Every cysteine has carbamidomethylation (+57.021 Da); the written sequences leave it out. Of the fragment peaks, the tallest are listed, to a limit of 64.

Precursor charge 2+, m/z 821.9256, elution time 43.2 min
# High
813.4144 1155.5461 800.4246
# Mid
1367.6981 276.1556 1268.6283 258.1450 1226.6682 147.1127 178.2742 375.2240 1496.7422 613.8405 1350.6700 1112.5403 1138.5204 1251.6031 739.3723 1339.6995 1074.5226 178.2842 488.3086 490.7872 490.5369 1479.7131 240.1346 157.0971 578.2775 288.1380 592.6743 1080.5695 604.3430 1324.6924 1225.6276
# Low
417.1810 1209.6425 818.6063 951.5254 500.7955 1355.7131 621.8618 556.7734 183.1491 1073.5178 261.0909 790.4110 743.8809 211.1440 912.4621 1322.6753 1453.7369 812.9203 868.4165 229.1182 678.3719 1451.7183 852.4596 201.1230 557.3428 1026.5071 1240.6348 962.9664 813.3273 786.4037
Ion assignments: 147.1127 -> y1 +K, 276.1556 -> y2 +E, 375.2240 -> y3 +V, 488.3086 -> y4 +I, 500.7955 -> y8++, 1226.6682 -> y10 +PE, 613.8405 -> y10++, 1355.7131 -> y11 +E, 743.8809 -> y12++ +M, 157.0971 -> b1 +(carb)-L, 288.1380 -> b2 +M, 417.1810 -> b3 +E, 912.4621 -> b7, 1026.5071 -> b8 +N, 1155.5461 -> b9 +E, 578.2775 -> b9++, 1268.6283 -> b10 +I, 1367.6981 -> b11 +V, 1496.7422 -> b12 +E, 258.1450 -> y2-H2O, 1209.6425 -> y10-NH3, 1138.5204 -> b9-NH3, 1251.6031 -> b10-NH3, 1350.6700 -> b11-NH3, 1479.7131 -> b12-NH3, 1240.6348 -> a10, 1339.6995 -> a11, 812.9203 -> prec-H2O++, 813.4144 -> prec-NH3++, 201.1230 -> VE-CO internal, 229.1182 -> VE internal, 261.0909 -> ME internal, 739.3723 -> PERLNE internal
Proposed sequence: (carb)-LMEPERLNEIVEK, 0.85; else none of these, 0.15
Molecular formula: C70H119N19O24S; Mass error: -1.8 ppm; Bond coverage: 10 of 12; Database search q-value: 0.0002; From protein: Zinc finger MYM-type protein 1 (ZMYM1, Q5SVZ6); Location: 1122-1134; Species: Homo sapiens; Order taken from the database: P4-E5, R6-L7

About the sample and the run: Species in the dataset: Homo sapiens and Mus musculus. Recorded for this sample: genotype: JMJD5 wild type. Digestion: trypsin. Peptides were fragmented with HCD and the spectra were recorded on Orbitrap Fusion Lumos.